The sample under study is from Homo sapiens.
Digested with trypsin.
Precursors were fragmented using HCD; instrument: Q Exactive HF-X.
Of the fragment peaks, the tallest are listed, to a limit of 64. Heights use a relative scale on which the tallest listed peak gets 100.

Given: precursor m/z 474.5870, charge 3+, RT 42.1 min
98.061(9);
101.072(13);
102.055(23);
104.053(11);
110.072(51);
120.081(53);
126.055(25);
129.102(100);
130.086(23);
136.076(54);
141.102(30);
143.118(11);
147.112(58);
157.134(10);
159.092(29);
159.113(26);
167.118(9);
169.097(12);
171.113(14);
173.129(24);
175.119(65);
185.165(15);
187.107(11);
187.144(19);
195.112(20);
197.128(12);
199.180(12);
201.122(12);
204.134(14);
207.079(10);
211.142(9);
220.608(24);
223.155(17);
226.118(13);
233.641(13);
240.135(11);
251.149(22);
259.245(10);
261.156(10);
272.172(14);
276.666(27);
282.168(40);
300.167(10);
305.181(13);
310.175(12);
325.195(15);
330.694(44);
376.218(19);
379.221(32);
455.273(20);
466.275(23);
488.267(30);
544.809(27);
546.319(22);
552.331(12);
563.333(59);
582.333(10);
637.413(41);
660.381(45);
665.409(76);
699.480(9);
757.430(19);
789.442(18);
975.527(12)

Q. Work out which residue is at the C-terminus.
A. K, lysine.

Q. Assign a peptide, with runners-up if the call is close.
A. M(+15.99)SVIWDKAVATGK, probable, 95%

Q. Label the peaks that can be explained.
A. y1-H2O 129.102; y1 147.112; y9++ 488.267; imm W 159.092; y10++ 544.809; y1-NH3 130.086; y6 546.319; y4 376.218; y8 789.442; y2 204.134; y3 305.181; y9 975.527; y2-NH3 187.107; imm M 104.053; a2 207.079
Probable co-eluting peptide: ARNLPLPPPPPPR, charge 3, m/z 474.62; its peaks: y1 175.119; y2 272.172; b4 455.273; y4 466.275; y6 660.381; b6 665.409; y7 757.430